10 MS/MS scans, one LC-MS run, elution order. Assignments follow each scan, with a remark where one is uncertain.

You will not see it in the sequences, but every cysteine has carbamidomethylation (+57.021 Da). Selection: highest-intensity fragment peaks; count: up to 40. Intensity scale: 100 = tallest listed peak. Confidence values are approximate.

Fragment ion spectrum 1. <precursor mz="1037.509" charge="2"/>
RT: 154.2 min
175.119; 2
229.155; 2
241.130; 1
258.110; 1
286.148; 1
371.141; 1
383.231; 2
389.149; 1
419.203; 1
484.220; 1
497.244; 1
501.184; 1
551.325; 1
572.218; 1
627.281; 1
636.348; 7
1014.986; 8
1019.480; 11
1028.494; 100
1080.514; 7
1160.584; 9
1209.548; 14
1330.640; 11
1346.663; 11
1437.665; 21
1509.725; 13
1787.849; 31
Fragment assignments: y1 = 175.12; y5 = 636.35; y11 = 1330.64; y15 = 1787.85; b2 = 286.15; b4 = 497.24; b9 = 1080.51; b10 = 1209.55; b12 = 1437.67; b5-17 = 627.28; precursor-17(2+) = 1028.49
Match: REPNFVYSSEVETFVNR via the M+1 peak
Confidence: 0.90

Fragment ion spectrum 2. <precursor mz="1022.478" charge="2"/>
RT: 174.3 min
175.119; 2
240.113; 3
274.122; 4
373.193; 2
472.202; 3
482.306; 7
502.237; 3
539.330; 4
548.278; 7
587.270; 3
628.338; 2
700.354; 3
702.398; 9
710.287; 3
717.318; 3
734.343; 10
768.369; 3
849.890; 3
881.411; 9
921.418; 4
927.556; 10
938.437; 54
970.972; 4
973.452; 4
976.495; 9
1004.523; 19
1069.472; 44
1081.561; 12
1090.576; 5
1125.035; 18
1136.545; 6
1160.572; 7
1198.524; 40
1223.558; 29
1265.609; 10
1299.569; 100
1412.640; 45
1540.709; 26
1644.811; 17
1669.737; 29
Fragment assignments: y1 = 175.12; y5 = 548.28; y7 = 734.34; y8 = 881.41; y9 = 938.44; y10 = 1069.47; y11 = 1198.52; y12 = 1299.57; y13 = 1412.64; y14 = 1540.71; y15 = 1669.74; b3 = 274.12; b4 = 373.19; b5 = 502.24; b9 = 973.45; y7-17 = 717.32; y9-17 = 921.42
Match: AAMVEQLTEMGFGESSAQR via the M+2 peak
Confidence: 0.99

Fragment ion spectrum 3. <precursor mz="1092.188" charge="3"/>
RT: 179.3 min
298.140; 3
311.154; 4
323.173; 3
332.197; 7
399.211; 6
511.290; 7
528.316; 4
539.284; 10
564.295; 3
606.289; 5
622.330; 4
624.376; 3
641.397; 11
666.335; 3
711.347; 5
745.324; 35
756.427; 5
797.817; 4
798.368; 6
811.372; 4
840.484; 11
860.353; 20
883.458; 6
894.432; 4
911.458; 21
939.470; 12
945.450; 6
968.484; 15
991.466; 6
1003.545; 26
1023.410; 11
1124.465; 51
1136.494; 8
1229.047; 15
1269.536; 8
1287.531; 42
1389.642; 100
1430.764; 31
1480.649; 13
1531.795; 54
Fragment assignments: y3 = 399.21; y7 = 745.32; y8 = 860.35; y9 = 1023.41; y10 = 1124.47; y11 = 1287.53; y26(2+) = 1389.64; b3 = 332.20; b9-17 = 968.48; PPQ internal = 323.17
Match: LAFYPPQPAGYSIGPQGQLYTYDGSSDSHR via the M+2 peak
Confidence: 0.90

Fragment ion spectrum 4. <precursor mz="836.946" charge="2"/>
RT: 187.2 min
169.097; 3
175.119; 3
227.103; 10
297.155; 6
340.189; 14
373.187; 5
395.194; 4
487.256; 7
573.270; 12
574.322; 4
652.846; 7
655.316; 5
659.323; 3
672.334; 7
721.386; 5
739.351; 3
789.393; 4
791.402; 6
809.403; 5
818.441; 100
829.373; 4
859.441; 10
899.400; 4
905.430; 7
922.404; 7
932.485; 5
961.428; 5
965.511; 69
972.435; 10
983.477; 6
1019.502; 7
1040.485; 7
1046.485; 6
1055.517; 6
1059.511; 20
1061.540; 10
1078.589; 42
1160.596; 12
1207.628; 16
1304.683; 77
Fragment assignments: y5 = 574.32; y6 = 721.39; y7 = 818.44; y8 = 965.51; y9 = 1078.59; y10 = 1207.63; y11 = 1304.68; y11(2+) = 652.85; b4 = 297.16; AP internal = 169.10; PE internal = 227.10; PFQ internal = 373.19; PAPE internal = 395.19; PEIF internal = 487.26; PFQAEV internal = 672.33
Match: GAAPAPEIFPFQAEVK via the M+1 peak
Confidence: 0.99

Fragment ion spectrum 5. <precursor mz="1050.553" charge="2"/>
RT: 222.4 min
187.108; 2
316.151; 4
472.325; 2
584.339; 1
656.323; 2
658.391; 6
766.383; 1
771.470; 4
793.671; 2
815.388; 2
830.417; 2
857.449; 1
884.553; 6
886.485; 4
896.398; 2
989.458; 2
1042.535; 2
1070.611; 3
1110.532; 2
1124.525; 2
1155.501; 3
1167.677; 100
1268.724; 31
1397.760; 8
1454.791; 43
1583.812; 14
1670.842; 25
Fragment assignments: y4 = 472.33; y6 = 658.39; y7 = 771.47; y8 = 884.55; y10 = 1070.61; y11 = 1167.68; y11(2+) = 584.34; y12 = 1268.72; y13 = 1397.76; y14 = 1454.79; y15 = 1583.81; y16 = 1670.84; b2 = 187.11; b3 = 316.15
Match: SVELSEGETPGELIGEVVVR via the M+1 peak
Confidence: 0.99

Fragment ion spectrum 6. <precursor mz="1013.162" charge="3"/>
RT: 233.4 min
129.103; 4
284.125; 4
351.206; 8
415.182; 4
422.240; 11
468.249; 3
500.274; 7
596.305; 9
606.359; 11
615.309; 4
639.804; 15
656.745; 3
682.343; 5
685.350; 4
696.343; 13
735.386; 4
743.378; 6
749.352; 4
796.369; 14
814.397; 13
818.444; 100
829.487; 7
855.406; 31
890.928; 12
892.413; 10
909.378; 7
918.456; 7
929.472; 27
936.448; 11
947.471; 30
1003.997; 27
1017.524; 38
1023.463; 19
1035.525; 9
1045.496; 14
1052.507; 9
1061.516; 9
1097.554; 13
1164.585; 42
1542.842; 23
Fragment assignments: y3 = 351.21; y4 = 422.24; y6 = 606.36; y8 = 818.44; y10 = 1017.52; y11 = 1164.59; b4 = 500.27; b11(2+) = 639.80; b12(2+) = 696.34; b18(2+) = 1045.50; y1-18 = 129.10; y9-17 = 929.47; b14-18(2+) = 796.37; PDA internal = 284.13; PDALA internal = 468.25
Match: LKEEPVSNHDELMSN(deam)FFAQPDALAFGK via the M+2 peak
Confidence: 0.50
Other possibilities: LKEEPVSNHDELMSNFFAQPDALAFGK via the M+3 peak, 0.35

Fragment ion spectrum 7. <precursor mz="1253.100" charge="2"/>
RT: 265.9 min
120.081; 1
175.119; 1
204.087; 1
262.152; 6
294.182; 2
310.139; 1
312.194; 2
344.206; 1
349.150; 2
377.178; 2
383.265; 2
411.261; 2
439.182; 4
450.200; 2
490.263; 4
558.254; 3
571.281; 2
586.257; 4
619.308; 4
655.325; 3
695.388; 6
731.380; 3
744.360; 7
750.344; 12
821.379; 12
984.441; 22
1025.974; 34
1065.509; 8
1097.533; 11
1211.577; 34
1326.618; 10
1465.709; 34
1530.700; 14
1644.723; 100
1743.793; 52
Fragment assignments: y1 = 175.12; y2 = 262.15; y3 = 377.18; y4 = 490.26; y5 = 619.31; y6 = 750.34; y7 = 821.38; y8 = 984.44; y9 = 1097.53; y10 = 1211.58; y11 = 1326.62; y13 = 1530.70; y14 = 1644.72; y15 = 1743.79; b3 = 349.15; b4 = 450.20; b7-17 = 744.36; PTL-18 internal = 294.18; PTL internal = 312.19; PTLV internal = 411.26; imm(F) = 120.08
Match: FSNTPTLVNGFDNLYAMEIDSR via the M+1 peak
Confidence: 0.99

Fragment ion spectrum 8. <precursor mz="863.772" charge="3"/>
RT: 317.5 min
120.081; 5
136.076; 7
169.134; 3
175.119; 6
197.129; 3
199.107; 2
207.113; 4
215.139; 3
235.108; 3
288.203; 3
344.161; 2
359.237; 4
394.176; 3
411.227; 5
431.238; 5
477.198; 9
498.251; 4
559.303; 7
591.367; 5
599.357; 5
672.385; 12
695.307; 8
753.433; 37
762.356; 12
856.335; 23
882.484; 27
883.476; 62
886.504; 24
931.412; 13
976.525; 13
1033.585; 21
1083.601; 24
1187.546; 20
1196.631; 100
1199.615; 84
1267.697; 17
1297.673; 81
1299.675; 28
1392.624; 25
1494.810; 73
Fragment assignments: y1 = 175.12; y3 = 431.24; y4 = 559.30; y5 = 672.39; y7 = 886.50; y8 = 1033.59; y9 = 1196.63; y10 = 1267.70; b2 = 215.14; b2-18 = 197.13; imm(F) = 120.08; imm(Y) = 136.08
Match: TLEGTM(ox)DPFAQLAYFTLLQQQR via the M+2 peak
Confidence: 0.85
Other possibilities: other, 0.15

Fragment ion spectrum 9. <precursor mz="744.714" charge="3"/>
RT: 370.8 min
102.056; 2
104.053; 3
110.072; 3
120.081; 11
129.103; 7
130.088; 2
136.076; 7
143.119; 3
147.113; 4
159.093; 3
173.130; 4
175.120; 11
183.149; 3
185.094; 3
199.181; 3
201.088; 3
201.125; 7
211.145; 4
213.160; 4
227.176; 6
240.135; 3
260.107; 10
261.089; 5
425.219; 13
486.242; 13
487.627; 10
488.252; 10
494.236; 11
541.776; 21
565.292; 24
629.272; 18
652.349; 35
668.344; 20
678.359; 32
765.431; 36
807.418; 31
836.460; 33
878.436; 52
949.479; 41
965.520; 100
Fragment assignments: y1 = 147.11; y3 = 425.22; y5 = 652.35; y6 = 765.43; y7 = 836.46; y8 = 965.52; y1-18 = 129.10; y1-17 = 130.09; imm(E) = 102.06; imm(M) = 104.05; imm(F) = 120.08; imm(Y) = 136.08
Match: VSLYTGMPMEGVEALVQFMK via the M+2 peak
Confidence: 0.85
Other possibilities: other, 0.15

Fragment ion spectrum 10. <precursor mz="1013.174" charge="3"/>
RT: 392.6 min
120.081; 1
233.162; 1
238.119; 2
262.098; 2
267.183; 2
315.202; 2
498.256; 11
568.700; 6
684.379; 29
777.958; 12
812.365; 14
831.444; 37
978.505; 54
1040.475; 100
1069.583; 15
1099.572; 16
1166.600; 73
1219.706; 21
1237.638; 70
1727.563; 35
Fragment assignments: y7 = 684.38; y8 = 831.44; y9 = 978.51; y11 = 1166.60; y12 = 1237.64; b8 = 812.37; b10 = 1040.48; PASLE internal = 498.26; imm(F) = 120.08
Match: APCSPEAVDIPASLEFIASTFFPQAAAAR via the M+3 peak
Confidence: 0.90

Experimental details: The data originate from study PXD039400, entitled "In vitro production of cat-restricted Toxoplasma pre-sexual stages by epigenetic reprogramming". Species in the dataset: Homo sapiens and Toxoplasma gondii RH. The proteins had been digested by trypsin. Recorded on Q Exactive HF.